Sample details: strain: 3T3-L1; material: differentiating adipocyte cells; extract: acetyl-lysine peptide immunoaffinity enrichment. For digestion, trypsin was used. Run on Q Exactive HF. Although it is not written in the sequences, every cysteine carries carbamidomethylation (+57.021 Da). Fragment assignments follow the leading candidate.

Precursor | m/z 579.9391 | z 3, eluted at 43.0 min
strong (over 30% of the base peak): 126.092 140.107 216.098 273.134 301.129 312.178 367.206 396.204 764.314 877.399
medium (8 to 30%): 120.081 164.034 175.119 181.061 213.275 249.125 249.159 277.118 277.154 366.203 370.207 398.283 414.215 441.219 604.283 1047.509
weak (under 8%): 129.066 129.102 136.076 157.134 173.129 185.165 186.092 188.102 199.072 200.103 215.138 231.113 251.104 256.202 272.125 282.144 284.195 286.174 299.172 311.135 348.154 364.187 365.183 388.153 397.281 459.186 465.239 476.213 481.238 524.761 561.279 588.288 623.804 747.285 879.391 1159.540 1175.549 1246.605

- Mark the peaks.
  175.12,y1
312.18,y2
441.22,y3
604.28,y4
764.31,y5
877.40,y6
1047.51,y7
588.29,y8++
1246.61,y9
623.80,y9++
216.10,b2
747.29,y5-NH3
199.07,b2-NH3
188.10,a2
348.15,FEA internal
370.21,AQK(ac) internal
476.21,QFEA internal
120.08,immonium F
126.09,immonium K(ac)-NH3
136.08,immonium Y

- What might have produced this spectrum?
  SQFEAQK(ac)ICYEHR [confident]

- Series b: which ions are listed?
  b2.

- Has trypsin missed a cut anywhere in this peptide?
  No.

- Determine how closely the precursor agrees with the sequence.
  The calculated m/z comes out at 579.9386, for an error of +0.8 ppm.

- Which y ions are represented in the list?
  y1, y2, y3, y4, y5, y6, y7, y8 and y9.